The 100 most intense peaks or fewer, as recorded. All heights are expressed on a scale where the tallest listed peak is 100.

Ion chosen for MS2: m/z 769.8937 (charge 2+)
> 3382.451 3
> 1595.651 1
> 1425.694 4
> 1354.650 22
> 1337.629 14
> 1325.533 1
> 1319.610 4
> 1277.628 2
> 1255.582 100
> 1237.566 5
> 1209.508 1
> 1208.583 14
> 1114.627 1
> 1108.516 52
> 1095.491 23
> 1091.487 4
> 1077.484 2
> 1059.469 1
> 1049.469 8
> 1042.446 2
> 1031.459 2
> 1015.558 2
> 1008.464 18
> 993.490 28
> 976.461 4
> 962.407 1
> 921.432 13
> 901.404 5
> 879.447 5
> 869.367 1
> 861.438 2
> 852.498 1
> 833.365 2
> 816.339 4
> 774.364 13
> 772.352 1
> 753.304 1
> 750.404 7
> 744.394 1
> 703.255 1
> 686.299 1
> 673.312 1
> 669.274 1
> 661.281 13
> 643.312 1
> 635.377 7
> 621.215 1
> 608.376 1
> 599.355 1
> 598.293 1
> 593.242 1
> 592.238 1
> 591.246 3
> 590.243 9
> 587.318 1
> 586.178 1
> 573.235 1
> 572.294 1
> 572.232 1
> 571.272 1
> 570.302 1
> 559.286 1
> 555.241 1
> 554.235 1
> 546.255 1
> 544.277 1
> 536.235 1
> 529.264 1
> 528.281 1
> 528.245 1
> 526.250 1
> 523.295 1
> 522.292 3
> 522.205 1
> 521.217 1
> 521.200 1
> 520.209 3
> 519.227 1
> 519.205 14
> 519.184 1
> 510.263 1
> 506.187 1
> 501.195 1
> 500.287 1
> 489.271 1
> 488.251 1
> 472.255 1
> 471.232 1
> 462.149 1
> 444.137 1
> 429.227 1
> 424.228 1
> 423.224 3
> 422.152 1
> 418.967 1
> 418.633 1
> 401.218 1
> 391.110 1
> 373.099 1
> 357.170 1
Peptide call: IAVFDNEDLVFEK - almost certain, 99%
Modified residues: none
Elemental formula: C71H107N15O23
Theoretical neutral mass: 1537.7664 Da
Precursor error: +4.2 ppm
Protein match: Probable butyrate kinase (buk, Q18CK3)
Residues: 19-31
Species: Clostridioides difficile
Measured neutral mass: 1537.773 Da
Fragment annotation: 423.224 (y3), 424.228 (y3 iso1), 489.271 (int. LVFE), 506.187 (int. FDNE), 522.292 (y4), 523.295 (y4 iso1), 528.281 (b5-H2O), 635.377 (y5), 643.312 (b6-NH3), 750.404 (y6), 772.352 (b7-NH3), 861.438 (y7-H2O), 879.447 (y7), 976.461 (y8-NH3), 993.490 (y8), 1091.487 (y9-NH3), 1108.516 (y9), 1237.566 (y10-H2O), 1255.582 (y10), 1337.629 (y11-NH3), 1354.650 (y11), 1425.694 (y12)

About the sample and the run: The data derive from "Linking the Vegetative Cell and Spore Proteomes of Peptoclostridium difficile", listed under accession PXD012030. Species of origin: Clostridioides difficile 630. Recorded for this sample: strain: 630; method: 15N metabolic labelling; ZIC-HILIC fractionation; nanoLC FT-ICR MS/MS. Digestion was done with trypsin.